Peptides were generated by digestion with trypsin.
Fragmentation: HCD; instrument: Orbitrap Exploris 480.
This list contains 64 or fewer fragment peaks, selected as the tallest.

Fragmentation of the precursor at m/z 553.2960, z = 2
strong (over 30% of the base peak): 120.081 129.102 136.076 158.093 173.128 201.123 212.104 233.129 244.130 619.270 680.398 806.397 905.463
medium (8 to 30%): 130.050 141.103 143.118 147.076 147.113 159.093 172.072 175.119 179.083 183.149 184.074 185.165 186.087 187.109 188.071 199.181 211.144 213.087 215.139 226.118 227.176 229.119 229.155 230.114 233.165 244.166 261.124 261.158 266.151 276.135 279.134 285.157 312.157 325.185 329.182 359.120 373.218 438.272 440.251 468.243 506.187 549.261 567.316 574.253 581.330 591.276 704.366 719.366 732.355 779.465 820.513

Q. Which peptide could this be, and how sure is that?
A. SLVSGLMWGR
Confidence: 0.99

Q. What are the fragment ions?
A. 175.12 [y1], 549.26 [y4], 719.37 [y6], 806.40 [y7], 905.46 [y8], 201.12 [b2], 158.09 [y1-NH3], 173.13 [a2], 226.12 [VSG-H2O internal], 244.13 [VSG internal], 159.09 [imm(W)]

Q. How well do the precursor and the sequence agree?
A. We calculate m/z 553.2948, so the error is +2.2 ppm.

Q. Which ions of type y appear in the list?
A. y1, y4, y6, y7 and y8.

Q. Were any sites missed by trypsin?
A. No missed cleavages.